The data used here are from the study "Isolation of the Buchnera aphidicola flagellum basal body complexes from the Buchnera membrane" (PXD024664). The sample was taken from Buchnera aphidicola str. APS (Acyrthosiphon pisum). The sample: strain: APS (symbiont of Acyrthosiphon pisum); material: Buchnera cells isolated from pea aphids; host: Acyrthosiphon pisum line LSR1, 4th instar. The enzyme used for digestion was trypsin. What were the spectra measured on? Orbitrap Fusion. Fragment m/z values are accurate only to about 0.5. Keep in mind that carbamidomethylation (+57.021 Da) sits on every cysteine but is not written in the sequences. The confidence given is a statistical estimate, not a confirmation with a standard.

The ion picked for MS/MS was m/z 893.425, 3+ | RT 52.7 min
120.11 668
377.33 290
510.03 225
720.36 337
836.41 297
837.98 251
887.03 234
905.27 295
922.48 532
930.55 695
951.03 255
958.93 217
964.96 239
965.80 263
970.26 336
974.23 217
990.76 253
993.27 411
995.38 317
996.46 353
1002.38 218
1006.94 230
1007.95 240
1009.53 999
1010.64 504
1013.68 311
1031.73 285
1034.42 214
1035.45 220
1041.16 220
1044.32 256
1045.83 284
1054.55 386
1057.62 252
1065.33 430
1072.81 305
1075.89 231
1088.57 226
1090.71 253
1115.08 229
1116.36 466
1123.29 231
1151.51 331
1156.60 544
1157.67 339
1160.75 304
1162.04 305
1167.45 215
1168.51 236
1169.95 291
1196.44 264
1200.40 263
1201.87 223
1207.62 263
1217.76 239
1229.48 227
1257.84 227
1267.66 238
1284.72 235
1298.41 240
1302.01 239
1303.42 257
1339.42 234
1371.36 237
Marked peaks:
377.33 → y3
720.36 → y6
922.48 → y8
1009.53 → y9
1156.60 → y10
1284.72 → y11
510.03 → b9^2+
1160.75 → b11
1151.51 → b21^2+
1267.66 → y11-NH3
1088.57 → y19-H2O^2+
120.11 → imm F
1010.64 → y9 iso1
1157.67 → y10 iso1
Call: TALAQYQELAAFSQFSSDLDDTTR, 90%
PTMs: none | Elemental formula: C116H176N30O43 | Monoisotopic mass: 2677.2508 Da | Matched intensity: 29% | Bond coverage: 8 of 23 | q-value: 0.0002 | Measured neutral mass: 2677.253 Da | Order not fixed by the main ion series: T1-L9, F12-S13, S17-D18, L19-D21, T22-R24